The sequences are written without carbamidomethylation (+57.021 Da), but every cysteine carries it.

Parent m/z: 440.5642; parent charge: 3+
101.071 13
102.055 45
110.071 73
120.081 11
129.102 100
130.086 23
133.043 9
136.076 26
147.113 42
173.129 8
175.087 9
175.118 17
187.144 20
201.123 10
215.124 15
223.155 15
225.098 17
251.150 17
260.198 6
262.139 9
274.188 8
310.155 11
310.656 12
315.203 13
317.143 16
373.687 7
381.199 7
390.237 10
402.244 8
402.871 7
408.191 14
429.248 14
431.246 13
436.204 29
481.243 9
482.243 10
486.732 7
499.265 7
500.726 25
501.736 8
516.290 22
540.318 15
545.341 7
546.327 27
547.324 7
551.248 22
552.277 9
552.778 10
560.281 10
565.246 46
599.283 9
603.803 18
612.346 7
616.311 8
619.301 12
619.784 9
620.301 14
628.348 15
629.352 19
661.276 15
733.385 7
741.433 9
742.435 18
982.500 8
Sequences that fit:
* ISHCYIGVKDK [0.99]
PTMs: only the fixed ones; Formula: C58H94N16O17S; Monoisotopic mass: 1318.6704 Da; Mass error: +0.3 ppm; Intensity explained: 37%; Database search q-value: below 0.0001; Observed mass: 1318.671 Da; Stretches of unproven order: C4-Y5, G7-V8
Assignments: [(110.071, "immonium H"), (129.102, "y1-H2O"), (130.086, "y1-NH3"), (133.043, "immonium C(cam)"), (136.076, "immonium Y"), (147.113, "y1"), (173.129, "a2"), (201.123, "b2"), (262.139, "y2"), (390.237, "y3"), (402.871, "y10+++"), (546.327, "y5"), (560.281, "y9++"), (603.803, "y10++"), (661.276, "b5"), (982.500, "y8")]

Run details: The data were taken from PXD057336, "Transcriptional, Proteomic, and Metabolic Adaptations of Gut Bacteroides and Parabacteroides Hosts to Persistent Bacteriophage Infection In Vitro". The proteins had been digested by trypsin. The fragmentation method was HCD, and the measurements were made on Orbitrap Exploris 480.